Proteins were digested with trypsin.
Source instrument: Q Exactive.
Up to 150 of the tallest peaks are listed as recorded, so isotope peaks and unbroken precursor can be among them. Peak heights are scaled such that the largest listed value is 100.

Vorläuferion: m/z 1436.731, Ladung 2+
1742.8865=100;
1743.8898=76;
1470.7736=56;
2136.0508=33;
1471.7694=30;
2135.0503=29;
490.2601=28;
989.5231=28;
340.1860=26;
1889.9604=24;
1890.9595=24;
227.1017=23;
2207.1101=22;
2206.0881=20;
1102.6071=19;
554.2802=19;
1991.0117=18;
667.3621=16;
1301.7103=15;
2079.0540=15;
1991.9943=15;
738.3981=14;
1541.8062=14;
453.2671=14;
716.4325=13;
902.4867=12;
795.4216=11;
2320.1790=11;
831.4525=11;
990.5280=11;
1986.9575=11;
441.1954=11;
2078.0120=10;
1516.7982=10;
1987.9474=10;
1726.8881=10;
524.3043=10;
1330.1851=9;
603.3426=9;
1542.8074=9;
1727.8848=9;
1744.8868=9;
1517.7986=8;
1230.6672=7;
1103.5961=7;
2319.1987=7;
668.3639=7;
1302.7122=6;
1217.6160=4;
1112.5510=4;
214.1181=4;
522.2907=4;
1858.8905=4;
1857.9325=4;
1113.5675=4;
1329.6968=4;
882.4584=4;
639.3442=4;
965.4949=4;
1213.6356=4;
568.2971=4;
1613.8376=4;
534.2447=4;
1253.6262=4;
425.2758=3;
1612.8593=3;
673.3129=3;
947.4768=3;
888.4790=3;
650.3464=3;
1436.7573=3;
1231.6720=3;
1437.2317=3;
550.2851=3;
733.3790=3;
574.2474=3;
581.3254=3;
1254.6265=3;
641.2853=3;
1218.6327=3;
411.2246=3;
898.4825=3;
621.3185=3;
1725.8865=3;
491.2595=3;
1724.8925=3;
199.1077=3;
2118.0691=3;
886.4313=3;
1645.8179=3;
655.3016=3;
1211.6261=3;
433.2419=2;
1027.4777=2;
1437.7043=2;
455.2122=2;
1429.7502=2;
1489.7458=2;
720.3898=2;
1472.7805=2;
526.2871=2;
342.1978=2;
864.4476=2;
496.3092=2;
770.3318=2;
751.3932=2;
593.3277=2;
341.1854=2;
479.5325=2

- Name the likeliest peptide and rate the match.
  DVPELLAGSTFPESQAQLSADLLGGGTAK
Reliability: very strong

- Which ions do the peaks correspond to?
  433.2419 is y5; 490.2601 is y6; 603.3426 is y7; 716.4325 is y8; 831.4525 is y9; 902.4867 is y10; 989.5231 is y11; 1102.6071 is y12; 1230.6672 is y13; 1301.7103 is y14; 1429.7502 is y15; 1516.7982 is y16; 1645.8179 is y17; 1742.8865 is y18; 1889.9604 is y19; 1991.0117 is y20; 2078.0120 is y21; 2135.0503 is y22; 2206.0881 is y23; 2319.1987 is y24; 1329.6968 is y27^2; 441.1954 is b4; 554.2802 is b5; 667.3621 is b6; 738.3981 is b7; 795.4216 is b8; 882.4584 is b9; 1213.6356 is y13-NH3; 1724.8925 is y18-H2O; 2118.0691 is y22-NH3; 720.3898 is b7-H2O; 864.4476 is b9-H2O; 965.4949 is b10-H2O; 1112.5510 is b11-H2O; 526.2871 is a5; 199.1077 is internal PE-CO; 227.1017 is internal PE; 340.1860 is internal PEL; 453.2671 is internal PELL; 524.3043 is internal PELLA; 581.3254 is internal PELLAG; 641.2853 is internal PESQAQ; 491.2595 is y6 isotope; 668.3639 is b6 isotope; 990.5280 is y11 isotope; 1231.6720 is y13 isotope; 1302.7122 is y14 isotope; 1517.7986 is y16 isotope; 1725.8865 is y18-H2O isotope; 1743.8898 is y18 isotope; 1744.8868 is y18 2nd isotope; 1890.9595 is y19 isotope; 2136.0508 is y22 isotope; 2207.1101 is y23 isotope

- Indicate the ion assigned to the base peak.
  m/z 1742.8865 is due to y18, that is, the last 18 residues (PESQAQLSADLLGGGTAK), charge 1+.